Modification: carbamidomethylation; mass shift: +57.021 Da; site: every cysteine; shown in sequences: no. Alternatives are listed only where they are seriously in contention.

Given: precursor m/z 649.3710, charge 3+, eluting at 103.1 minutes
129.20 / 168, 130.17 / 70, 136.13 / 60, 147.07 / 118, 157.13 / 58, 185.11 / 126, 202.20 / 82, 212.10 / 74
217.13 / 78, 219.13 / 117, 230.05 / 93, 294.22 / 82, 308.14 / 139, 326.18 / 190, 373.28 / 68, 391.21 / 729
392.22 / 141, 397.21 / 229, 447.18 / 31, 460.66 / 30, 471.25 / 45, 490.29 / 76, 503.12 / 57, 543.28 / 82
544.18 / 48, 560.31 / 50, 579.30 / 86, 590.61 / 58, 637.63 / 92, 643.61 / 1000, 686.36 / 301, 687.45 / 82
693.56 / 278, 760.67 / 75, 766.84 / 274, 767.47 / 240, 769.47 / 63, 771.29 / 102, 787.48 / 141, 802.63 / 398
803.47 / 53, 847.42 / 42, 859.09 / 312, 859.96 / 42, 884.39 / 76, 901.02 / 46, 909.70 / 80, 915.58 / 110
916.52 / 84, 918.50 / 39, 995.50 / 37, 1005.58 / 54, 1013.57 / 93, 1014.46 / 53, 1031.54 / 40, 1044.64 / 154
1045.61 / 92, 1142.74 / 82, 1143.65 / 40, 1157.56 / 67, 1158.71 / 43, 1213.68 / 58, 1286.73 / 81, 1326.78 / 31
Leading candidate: QTLAFVEIEKTPVVPFK (confident, 99%)
Precursor error: -0.7 ppm
Bonds covered: 15 of 16
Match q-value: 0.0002
Measured neutral mass: 1945.091 Da
Peak annotations: y3 (391.21) | y14++ (802.63) | y15++ (859.09) | y6 (686.36) | y12++ (693.56) | y13++ (766.84) | b4-NH3 (397.21) | b3-NH3 (326.18) | y9 (1044.64) | y3 isotope (392.22) | y7 (787.48) | y1 (147.07) | y8 (915.58) | b7-H2O (771.29) | b9-H2O (1013.57) | b2 (230.05) | y9 isotope (1045.61) | y10++ (579.30) | y6 isotope (687.45) | b5-H2O (543.28) | y2 (294.22) | y11 (1286.73) | y16++ (909.70) | y4 (490.29) | b8-H2O (884.39) | b2-H2O (212.10) | y3-H2O (373.28) | y10 (1157.56) | y10 isotope (1158.71) | b9 (1031.54)

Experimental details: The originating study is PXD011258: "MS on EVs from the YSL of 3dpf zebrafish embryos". Origin (species): Danio rerio. Conditions of this sample: material: extracellular vesicles. The protease used was trypsin. Instrument: LTQ Orbitrap; fragmentation: HCD. MS2 resolution: low (0.5 m/z tolerance).